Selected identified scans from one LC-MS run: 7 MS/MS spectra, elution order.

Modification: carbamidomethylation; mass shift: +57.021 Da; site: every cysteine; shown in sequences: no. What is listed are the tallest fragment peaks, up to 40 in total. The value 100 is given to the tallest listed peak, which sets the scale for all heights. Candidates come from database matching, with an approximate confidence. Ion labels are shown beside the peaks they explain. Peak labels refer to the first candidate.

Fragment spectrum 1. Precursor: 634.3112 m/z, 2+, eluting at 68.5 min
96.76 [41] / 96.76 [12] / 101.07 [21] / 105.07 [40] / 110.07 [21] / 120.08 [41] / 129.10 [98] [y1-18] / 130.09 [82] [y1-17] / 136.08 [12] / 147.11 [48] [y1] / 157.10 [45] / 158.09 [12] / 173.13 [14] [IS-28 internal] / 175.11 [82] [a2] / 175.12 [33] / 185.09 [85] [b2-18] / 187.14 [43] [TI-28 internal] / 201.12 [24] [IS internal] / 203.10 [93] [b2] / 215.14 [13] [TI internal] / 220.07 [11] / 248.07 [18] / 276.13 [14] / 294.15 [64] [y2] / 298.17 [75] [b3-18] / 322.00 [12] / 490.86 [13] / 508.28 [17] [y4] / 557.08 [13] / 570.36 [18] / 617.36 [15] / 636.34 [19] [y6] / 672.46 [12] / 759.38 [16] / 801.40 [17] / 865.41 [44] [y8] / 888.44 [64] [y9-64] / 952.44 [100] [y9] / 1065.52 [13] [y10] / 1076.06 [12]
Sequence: TTISNDGATIM[Oxidation]K (high)
Formula: C51H90N14O21S | Mass error: -3.7 ppm

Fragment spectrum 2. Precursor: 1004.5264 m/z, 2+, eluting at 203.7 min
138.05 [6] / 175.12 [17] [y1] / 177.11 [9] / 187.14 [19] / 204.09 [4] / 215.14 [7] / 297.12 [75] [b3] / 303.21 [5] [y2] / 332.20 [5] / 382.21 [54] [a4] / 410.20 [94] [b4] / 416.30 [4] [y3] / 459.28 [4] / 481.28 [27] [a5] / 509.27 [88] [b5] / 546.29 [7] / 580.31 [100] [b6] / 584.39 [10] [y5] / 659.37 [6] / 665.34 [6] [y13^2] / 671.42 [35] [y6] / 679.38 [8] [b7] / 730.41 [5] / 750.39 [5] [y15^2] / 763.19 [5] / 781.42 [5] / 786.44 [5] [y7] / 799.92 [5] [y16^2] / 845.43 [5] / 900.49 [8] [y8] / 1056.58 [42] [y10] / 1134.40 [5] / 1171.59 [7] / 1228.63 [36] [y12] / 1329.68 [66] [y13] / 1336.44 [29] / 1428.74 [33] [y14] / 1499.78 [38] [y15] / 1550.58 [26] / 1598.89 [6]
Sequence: [Gln->pyro-Glu]-QGQIVAVTGDGVNDSPALKR (high)
Formula: C85H142N26O30 | Mass error: -0.1 ppm

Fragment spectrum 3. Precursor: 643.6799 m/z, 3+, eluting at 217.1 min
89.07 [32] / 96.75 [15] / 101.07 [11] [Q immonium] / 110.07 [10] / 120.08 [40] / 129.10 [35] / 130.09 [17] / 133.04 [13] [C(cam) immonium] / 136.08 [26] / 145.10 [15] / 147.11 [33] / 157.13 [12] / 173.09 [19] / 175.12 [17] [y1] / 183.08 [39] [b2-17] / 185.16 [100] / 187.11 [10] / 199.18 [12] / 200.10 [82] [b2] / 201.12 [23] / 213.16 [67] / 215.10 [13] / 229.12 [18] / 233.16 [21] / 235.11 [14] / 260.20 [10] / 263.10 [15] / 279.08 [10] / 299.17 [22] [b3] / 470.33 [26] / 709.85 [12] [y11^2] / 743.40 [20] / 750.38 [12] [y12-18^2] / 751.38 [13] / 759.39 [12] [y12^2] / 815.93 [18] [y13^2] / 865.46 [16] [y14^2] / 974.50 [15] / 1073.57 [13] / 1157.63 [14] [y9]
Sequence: AQVIVCTPEKWDIITR (fairly high)
Formula: C86H141N23O25S | Mass error: -0.6 ppm

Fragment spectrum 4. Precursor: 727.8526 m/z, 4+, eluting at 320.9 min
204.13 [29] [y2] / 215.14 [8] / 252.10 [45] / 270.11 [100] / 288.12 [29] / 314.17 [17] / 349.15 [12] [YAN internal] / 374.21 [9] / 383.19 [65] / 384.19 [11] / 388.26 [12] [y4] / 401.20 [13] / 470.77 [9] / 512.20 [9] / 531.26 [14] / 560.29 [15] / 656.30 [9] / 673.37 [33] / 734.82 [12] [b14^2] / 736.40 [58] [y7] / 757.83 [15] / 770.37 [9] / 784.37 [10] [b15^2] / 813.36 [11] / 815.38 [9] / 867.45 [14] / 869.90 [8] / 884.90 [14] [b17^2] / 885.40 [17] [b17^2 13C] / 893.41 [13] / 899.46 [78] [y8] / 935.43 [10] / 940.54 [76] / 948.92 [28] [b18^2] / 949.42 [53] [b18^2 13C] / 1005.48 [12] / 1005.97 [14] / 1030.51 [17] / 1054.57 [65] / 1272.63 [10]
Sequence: SAIGEGMTRPDHSEVSNQLYANYAIGK (fairly high)
Formula: C124H194N36O43S | Mass error: -0.3 ppm

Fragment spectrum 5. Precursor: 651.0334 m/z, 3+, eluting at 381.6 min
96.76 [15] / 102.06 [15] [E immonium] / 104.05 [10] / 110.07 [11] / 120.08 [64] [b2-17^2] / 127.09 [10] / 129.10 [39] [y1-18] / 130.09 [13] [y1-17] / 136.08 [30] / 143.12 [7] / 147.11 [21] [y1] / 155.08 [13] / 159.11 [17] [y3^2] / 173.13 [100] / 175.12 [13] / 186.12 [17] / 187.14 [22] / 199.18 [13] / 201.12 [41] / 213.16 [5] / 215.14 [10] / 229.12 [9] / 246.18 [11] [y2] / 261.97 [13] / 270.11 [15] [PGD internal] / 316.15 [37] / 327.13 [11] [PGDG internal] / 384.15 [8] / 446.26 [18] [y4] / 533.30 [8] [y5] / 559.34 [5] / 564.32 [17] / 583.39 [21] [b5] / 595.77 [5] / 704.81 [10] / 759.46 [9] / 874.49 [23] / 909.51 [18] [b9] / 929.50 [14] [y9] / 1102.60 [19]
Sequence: RVTLIPGDGIGPEISEAVK (fairly high)
Formula: C86H147N23O28 | Mass error: -0.1 ppm
Looks chimeric with: SLDLDSIIAEVK/2 at m/z 651.86, with b2 201.12, b3 316.15, y5 559.34, y8 874.49, y10 1102.60

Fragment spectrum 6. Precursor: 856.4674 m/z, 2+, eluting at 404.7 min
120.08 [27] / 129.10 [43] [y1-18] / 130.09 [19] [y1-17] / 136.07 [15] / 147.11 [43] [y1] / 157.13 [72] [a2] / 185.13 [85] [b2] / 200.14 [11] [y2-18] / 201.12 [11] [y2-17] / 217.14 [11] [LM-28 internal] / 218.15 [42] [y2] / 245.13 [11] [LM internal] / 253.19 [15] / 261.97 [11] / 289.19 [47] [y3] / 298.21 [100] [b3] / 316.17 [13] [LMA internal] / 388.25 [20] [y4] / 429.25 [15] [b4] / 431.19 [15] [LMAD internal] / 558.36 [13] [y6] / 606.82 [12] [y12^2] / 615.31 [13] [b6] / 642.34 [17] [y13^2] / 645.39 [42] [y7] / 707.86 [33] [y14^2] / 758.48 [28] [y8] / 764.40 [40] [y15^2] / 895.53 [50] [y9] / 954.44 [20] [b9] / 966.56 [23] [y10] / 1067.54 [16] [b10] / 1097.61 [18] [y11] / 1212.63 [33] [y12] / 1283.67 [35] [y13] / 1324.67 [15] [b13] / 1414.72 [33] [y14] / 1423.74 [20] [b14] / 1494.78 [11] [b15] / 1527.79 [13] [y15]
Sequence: AILMADMAHISGLVAAK (high)
Formula: C75H130N20O21S2 | Mass error: +2.4 ppm

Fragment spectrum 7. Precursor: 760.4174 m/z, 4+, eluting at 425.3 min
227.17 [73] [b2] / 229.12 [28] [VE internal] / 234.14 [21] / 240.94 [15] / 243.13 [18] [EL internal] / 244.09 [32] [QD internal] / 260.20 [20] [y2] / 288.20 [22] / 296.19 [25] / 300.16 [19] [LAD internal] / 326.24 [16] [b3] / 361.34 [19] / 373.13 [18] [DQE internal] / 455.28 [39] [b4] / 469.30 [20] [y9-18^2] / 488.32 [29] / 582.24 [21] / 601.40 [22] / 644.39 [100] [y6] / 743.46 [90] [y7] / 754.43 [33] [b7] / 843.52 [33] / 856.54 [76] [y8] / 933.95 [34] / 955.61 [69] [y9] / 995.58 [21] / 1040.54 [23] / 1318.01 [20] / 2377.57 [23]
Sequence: ILVELADLQDQEVGDGTTSVVIVAAELLK (fairly high)
Formula: C134H228N32O47 | Mass error: -1.0 ppm

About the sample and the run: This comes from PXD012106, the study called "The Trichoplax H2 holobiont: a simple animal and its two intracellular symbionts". The sample originates from Trichoplax sp. H2. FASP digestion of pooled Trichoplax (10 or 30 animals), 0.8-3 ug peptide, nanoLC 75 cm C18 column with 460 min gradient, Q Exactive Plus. Experimental condition: material: whole animals. Protease for the digest: trypsin. The technique used to fragment the peptides was HCD.